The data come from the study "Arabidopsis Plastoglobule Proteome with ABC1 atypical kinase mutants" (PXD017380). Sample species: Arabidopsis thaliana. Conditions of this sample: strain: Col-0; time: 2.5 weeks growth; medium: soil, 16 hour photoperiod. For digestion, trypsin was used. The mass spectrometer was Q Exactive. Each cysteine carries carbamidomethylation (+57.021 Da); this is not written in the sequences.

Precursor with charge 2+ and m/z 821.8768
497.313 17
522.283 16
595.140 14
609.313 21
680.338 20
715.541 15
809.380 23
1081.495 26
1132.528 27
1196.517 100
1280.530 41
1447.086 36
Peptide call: LSVM(+15.99)DSNAEASSM(+15.99)IR
Probability: 90%
Chemical formula: C64H111N19O27S2
Theoretical neutral mass: 1641.7338 Da
Precursor error: +3.2 ppm
Matched intensity: 55%
Bonds covered: 4 of 14
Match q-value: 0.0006
Measured neutral mass: 1641.739 Da
Fragment ions:
497.313 17 unassigned
522.283 16 unassigned
595.140 14 unassigned
609.313 21 unassigned
680.338 20 y6
715.541 15 unassigned
809.380 23 y7
1081.495 26 y10
1132.528 27 y11-64
1196.517 100 y11
1280.530 41 unassigned
1447.086 36 unassigned